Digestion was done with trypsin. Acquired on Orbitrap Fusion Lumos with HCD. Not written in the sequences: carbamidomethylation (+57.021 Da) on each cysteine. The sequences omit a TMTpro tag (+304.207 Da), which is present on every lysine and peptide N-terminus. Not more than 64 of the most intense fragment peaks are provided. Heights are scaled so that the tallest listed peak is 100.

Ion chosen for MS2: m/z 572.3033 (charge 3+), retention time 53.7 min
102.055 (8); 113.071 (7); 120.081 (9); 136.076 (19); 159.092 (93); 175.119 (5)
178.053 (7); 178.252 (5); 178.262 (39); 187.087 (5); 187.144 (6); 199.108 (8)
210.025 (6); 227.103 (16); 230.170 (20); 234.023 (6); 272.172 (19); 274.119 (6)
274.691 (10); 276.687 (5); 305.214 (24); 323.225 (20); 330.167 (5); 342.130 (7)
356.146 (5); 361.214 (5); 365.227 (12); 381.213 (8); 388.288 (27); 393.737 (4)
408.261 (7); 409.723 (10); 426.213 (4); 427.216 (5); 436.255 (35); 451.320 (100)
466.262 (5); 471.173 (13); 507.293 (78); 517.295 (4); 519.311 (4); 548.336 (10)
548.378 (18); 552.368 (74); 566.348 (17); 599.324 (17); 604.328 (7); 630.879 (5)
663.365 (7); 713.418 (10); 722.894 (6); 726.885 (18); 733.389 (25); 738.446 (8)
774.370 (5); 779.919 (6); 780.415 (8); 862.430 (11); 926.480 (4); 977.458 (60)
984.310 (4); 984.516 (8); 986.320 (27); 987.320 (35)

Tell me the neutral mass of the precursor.
1713.888 Da, calculated as (m/z − 1.00728) × 3.

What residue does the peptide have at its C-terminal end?
Residue: lysine (K).

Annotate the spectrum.
451.32,y1 +K
552.37,y2 +T
276.69,y2^2+
738.45,y3 +W
436.26,b1 +M
507.29,b2 +A
733.39,b4 +PE
862.43,b5 +E
977.46,b6 +D
361.21,y3-NH3^2+
408.26,a1
199.11,internal-PE-CO
227.10,internal-PE
356.15,internal-PEE
471.17,internal-PEED
102.06,Imm-E
159.09,Imm-W
305.21,whole tag

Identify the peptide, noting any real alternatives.
MAPEEDWTK - 99%

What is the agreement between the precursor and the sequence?
theoretical_mz=572.3037; error=-0.7 ppm.

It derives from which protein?
GDP-fucose protein O-fucosyltransferase 2 (Pofut2, Q8VHI3), residues 267 to 275.